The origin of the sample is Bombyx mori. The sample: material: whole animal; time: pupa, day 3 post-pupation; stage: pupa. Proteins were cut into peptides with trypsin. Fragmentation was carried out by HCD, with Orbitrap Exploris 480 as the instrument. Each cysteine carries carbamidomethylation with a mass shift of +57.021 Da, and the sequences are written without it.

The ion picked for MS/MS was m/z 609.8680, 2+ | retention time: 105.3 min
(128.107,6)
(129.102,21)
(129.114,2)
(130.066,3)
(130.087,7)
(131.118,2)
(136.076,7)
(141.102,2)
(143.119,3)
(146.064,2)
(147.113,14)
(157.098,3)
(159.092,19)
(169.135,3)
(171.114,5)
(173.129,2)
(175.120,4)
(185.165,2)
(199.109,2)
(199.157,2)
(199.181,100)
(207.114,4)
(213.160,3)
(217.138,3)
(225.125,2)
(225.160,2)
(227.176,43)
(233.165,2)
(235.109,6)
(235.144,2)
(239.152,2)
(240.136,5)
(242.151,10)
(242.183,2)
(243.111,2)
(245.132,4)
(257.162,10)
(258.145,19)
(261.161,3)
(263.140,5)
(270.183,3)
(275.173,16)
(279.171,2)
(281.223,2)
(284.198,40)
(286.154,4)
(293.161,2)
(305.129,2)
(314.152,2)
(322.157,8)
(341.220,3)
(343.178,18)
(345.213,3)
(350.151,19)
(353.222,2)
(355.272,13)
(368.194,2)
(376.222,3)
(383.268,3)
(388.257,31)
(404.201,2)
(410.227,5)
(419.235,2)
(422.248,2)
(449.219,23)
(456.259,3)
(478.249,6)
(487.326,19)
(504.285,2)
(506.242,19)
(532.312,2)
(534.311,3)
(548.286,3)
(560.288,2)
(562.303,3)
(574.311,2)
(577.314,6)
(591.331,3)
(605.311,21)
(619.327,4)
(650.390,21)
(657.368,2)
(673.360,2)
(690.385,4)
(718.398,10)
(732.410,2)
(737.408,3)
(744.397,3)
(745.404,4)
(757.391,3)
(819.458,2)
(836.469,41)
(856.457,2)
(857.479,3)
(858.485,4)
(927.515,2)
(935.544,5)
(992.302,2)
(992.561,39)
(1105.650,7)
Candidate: LLGVWYVIQK
Confidence: 0.99
Modifications: none
Formula: C61H95N13O13
Monoisotopic mass: 1217.7172 Da
Share of listed intensity explained: 78%
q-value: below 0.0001
From protein: Lipocalin/cytosolic fatty-acid binding domain-containing protein (A0A8R2AL08)
Protein's organism: Bombyx mori
Order taken from the database: none
Peaks accounted for:
147.113 → y(1)+
275.173 → y(2)+
388.257 → y(3)+
487.326 → y(4)+
650.390 → y(5)+
836.469 → y(6)+
935.544 → y(7)+
992.561 → y(8)+
1105.650 → y(9)+
227.176 → b(2)+
284.198 → b(3)+
383.268 → b(4)+
732.410 → b(6)+
129.102 → y(1)-H2O+
130.087 → y(1)-NH3+
257.162 → y(2)-H2O+
258.145 → y(2)-NH3+
410.227 → y(6)-NH3++
199.181 → a(2)+
355.272 → a(4)+
143.119 → int. LG-CO
157.098 → int. GV
171.114 → int. LG
185.165 → int. VI-CO
213.160 → int. VI
235.144 → int. YV-CO
242.151 → int. IQ
263.140 → int. YV
270.183 → int. LGV
286.154 → int. VW
322.157 → int. WY-CO
341.220 → int. VIQ
343.178 → int. GVW
350.151 → int. WY
376.222 → int. YVI
449.219 → int. VWY
456.259 → int. LGVW
504.285 → int. YVIQ
506.242 → int. GVWY
548.286 → int. VWYV
562.303 → int. WYVI
136.076 → immonium Y
159.092 → immonium W